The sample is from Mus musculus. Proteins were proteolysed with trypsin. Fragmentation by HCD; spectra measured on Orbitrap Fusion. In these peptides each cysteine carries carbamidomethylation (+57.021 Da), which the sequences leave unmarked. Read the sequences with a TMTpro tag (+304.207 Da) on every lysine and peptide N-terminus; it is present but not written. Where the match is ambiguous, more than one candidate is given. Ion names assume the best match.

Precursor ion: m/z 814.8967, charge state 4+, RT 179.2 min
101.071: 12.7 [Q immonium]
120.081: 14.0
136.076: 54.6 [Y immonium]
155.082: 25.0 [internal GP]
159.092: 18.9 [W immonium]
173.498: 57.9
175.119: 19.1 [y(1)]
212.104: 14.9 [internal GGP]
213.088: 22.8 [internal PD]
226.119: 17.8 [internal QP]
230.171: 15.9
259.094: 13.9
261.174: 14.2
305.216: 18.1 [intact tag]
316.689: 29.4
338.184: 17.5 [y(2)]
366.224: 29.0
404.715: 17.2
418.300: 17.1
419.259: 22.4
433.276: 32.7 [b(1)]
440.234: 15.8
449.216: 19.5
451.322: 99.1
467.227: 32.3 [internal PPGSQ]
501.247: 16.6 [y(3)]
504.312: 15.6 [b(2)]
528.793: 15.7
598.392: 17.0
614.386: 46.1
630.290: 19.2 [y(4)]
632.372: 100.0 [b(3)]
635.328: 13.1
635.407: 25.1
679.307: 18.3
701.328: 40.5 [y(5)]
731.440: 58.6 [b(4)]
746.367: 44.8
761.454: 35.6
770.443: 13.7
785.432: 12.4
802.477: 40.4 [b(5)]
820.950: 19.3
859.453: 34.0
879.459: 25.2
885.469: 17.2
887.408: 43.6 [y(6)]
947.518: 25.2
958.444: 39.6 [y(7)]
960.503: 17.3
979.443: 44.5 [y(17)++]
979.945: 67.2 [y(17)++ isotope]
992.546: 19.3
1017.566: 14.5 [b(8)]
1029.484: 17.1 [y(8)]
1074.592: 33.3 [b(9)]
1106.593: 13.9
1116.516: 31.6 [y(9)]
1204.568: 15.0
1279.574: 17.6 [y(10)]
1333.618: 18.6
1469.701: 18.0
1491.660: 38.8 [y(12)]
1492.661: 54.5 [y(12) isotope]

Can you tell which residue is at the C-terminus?
R = arginine.

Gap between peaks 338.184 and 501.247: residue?
Taking the difference yields 163.063, in agreement with tyrosine (Y), residue mass 163.063.

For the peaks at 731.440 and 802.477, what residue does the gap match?
The gap is 71.037, which matches alanine (A), residue mass 71.037.

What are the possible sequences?
1. QAQVATGGGPGAPPGSQPDYSAAWAEYYR (firm, 99%)